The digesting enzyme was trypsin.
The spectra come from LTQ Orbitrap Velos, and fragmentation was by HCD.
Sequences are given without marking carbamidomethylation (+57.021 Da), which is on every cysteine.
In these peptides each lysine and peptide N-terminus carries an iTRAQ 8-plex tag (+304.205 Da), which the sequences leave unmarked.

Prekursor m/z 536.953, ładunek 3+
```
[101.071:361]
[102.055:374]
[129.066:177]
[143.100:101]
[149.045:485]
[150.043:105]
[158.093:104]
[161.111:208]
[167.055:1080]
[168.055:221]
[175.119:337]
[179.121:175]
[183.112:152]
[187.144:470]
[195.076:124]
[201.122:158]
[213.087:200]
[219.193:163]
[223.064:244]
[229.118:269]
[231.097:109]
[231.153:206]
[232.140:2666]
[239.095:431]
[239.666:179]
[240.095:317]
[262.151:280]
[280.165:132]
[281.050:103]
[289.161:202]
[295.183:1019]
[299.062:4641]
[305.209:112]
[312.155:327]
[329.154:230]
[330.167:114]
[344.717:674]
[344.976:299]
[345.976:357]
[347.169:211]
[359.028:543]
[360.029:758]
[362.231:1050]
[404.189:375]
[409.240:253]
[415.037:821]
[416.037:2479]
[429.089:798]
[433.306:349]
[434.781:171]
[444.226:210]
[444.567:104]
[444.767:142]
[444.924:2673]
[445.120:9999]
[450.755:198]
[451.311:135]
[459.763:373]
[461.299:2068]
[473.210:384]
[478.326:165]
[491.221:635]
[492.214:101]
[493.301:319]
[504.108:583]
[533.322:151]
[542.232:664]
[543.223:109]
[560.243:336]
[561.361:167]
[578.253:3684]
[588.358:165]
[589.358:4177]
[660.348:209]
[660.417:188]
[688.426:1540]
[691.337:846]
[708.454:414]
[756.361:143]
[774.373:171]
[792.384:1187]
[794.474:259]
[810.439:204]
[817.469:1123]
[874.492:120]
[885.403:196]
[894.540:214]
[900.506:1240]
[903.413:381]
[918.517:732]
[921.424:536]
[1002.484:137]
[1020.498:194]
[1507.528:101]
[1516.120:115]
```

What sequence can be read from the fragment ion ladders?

With m/z 536.953 and charge 3+, the precursor has a neutral mass of 1607.837 Da.

y series | from C-terminus | start H2O + H+ (19.018):
y1 175.119: +156.101 = R
y2 232.140: +57.021 = G
y3 347.169: +115.029 = D
y4 404.189: +57.020 = G
y5 491.221: +87.032 = S
y6 578.253: +87.032 = S
y7 691.337: +113.084 = L/I
y8 792.384: +101.047 = T
y9 921.424: +129.040 = E
y10 1020.498: +99.074 = V
Subtract the last y ion from the whole peptide (MH+): 588.35 = a gap that could be F + H, or Q + R, after taking off the terminal +304.21

Starting from a proton (1.007), the b series reads from the N-terminus:
b1 362.231: +361.224 = G with the terminal +304.21
b2 461.299: +99.068 = V
b3 589.358: +128.059 = Q
b4 688.426: +99.068 = V
b5 817.469: +129.043 = E
b6 918.517: +101.048 = T

This spectrum was matched to GVQVETISSGDGR, which has a computed mass of 1607.842 Da. The masses do not tell L from I, so that choice is not read from the ladders.

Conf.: confident, 99%
Peak assignments: 175.119 -> y1 +R, 232.140 -> y2 +G, 347.169 -> y3 +D, 404.189 -> y4 +G, 491.221 -> y5 +S, 578.253 -> y6 +S, 691.337 -> y7 +I, 792.384 -> y8 +T, 921.424 -> y9 +E, 1020.498 -> y10 +V, 362.231 -> b1 +G, 461.299 -> b2 +V, 589.358 -> b3 +Q, 688.426 -> b4 +V, 817.469 -> b5 +E, 918.517 -> b6 +T, 158.093 -> y1-NH3, 329.154 -> y3-H2O, 473.210 -> y5-H2O, 560.243 -> y6-H2O, 774.373 -> y8-H2O, 903.413 -> y9-H2O, 1002.484 -> y10-H2O, 900.506 -> b6-H2O, 433.306 -> a2, 561.361 -> a3, 312.155 -> int. VET-H2O, 330.167 -> int. VET, 101.071 -> immonium Q, 102.055 -> immonium E, 305.209 -> tag ion